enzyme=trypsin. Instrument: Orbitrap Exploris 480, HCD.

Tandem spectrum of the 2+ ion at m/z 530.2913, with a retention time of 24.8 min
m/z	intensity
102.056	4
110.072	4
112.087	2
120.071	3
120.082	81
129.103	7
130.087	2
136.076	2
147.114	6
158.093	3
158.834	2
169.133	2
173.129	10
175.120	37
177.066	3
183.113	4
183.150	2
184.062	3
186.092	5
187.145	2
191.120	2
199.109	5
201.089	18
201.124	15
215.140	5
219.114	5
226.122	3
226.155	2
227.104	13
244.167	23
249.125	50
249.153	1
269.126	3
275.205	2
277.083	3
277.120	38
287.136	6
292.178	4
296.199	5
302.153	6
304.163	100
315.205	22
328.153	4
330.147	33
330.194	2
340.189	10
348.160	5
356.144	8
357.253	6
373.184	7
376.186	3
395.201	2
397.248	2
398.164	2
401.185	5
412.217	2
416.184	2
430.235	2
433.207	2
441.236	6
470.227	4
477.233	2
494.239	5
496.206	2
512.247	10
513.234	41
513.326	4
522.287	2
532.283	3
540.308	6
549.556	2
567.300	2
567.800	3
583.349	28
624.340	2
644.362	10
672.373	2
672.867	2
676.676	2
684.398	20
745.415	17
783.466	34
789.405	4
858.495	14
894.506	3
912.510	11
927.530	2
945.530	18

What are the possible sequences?
FEVTPELPK, 0.99

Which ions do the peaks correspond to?
- imm(F), 120.082
- a2, 249.125
- b2, 277.120
- y7, 783.466
- y5, 583.349
- y2, 244.167
- y6, 684.398
- y8, 912.510
- int PEL, 340.189
- y1-H2O, 129.103
- y3, 357.253
- y1, 147.114
- int TPEL, 441.236
- imm(E), 102.056
- y5²⁺, 292.178
- int TPE, 328.153
- b3, 376.186
- y8-H2O, 894.506
- y1-NH3, 130.087
- y2-H2O, 226.155
- b4, 477.233
Another precursor seems to contribute: ISLTLTDPAK, 2+, precursor 529.81. Ions: b2 201.124, y3 315.205, y4 430.235, y6 644.362, y7 745.415, y8 858.495, y9 945.530